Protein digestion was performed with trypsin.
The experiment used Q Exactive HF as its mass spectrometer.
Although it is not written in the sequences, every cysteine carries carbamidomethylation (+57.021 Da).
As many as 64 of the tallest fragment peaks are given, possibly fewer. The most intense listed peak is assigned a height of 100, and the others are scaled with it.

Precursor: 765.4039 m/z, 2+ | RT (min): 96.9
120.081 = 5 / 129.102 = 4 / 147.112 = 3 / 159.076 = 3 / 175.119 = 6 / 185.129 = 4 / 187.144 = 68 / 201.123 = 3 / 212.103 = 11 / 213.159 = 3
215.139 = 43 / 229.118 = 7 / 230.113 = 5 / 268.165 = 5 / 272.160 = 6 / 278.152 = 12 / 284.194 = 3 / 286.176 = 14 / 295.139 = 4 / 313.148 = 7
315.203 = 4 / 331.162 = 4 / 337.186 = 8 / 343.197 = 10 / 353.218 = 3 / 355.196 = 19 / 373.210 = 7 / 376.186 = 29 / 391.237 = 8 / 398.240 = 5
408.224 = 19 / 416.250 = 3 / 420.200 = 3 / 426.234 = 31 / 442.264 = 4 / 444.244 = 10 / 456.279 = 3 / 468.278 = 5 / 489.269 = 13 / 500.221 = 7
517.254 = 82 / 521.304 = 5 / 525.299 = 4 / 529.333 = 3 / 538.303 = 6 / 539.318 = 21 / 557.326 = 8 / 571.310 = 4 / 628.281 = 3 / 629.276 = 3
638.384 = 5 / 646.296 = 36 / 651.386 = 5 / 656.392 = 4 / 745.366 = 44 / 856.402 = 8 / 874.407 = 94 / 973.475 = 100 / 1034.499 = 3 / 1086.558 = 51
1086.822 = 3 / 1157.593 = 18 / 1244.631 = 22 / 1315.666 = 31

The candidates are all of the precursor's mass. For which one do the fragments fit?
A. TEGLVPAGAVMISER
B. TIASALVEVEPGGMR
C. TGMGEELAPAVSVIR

B, sequence TIASALVEVEPGGMR. The matched b and y ions number 1 for A, 17 for B and 2 for C.

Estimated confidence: 99%
Fragment matches: 973.475 [y9] | 874.407 [y8] | 517.254 [y5] | 187.144 [a2] | 1086.558 [y10] | 745.366 [y7] | 215.139 [b2] | 646.296 [y6] | 426.234 [b5-H2O] | 1315.666 [y13] | 1244.631 [y12] | 539.318 [b6-H2O] | 355.196 [b4-H2O] | 1157.593 [y11] | 286.176 [b3] | 212.103 [internal PGG] | 343.197 [internal IASA] | 444.244 [b5] | 557.326 [b6] | 856.402 [y8-H2O] | 373.210 [b4] | 229.118 [internal VE] | 175.119 [y1] | 272.160 [internal IAS] | 268.165 [b3-H2O] | 230.113 [internal ASA] | 638.384 [b7-H2O] | 185.129 [internal IA] | 656.392 [b7] | 529.333 [a6] | 420.200 [y4] | 628.281 [y6-H2O] | 201.123 [internal VE-CO] | 416.250 [a5] | 213.159 [internal LV] | 159.076 [internal AS] | 629.276 [y6-NH3] | 284.194 [internal ALV]